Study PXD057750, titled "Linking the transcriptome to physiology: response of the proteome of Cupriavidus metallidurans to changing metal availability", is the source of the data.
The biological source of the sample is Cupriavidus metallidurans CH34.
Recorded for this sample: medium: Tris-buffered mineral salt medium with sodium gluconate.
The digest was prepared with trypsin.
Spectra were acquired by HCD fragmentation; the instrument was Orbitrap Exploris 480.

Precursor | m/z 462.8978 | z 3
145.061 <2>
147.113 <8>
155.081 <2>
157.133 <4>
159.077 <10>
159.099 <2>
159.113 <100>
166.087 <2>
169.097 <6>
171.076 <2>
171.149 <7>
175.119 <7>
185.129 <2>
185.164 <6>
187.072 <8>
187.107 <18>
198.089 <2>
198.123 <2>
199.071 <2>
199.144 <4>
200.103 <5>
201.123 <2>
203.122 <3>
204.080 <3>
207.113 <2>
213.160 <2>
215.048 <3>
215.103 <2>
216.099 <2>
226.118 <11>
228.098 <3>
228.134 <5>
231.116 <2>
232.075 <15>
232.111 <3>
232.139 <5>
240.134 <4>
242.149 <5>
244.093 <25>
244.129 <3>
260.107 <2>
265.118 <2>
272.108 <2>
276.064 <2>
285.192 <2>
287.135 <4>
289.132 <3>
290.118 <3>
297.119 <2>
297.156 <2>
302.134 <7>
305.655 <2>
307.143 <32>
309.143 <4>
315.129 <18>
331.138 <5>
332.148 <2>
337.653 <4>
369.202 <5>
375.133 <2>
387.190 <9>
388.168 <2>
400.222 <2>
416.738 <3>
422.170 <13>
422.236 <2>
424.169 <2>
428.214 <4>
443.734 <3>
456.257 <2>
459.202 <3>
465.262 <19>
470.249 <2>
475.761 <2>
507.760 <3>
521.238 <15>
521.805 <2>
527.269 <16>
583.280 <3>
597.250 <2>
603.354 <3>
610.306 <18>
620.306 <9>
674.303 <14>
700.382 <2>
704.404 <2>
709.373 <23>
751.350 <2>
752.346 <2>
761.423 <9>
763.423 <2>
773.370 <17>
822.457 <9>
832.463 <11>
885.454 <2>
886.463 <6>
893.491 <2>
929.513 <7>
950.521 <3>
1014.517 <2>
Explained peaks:
175.12,y1
232.14,y2
369.20,y3
470.25,y4
527.27,y5
674.30,y6
337.65,y6++
773.37,y7
387.19,y7++
886.46,y8
443.73,y8++
1014.52,y10
507.76,y10++
187.11,b2
302.13,b3
610.31,y6-CH4SO
305.66,y6-CH4SO++
709.37,y7-CH4SO
822.46,y8-CH4SO
893.49,y9-CH4SO
950.52,y10-CH4SO
475.76,y10-CH4SO++
169.10,b2-H2O
159.11,a2
200.10,int(AGA)
242.15,int(GAI)
244.09,int(DAG)
315.13,int(DAGA)
Proposed sequence: SVDAGAIVM[+15.9949]GTHGR
Assignment confidence: confident
Error: -0.4 ppm
Bond coverage: 11 of 13
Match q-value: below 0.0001
Source protein: Universal stress protein, UspA family (uspA1, Q1LR82)
Residues: 100-113
Organism: Cupriavidus metallidurans
Order not fixed by the main ion series: S1-V2, G5-A6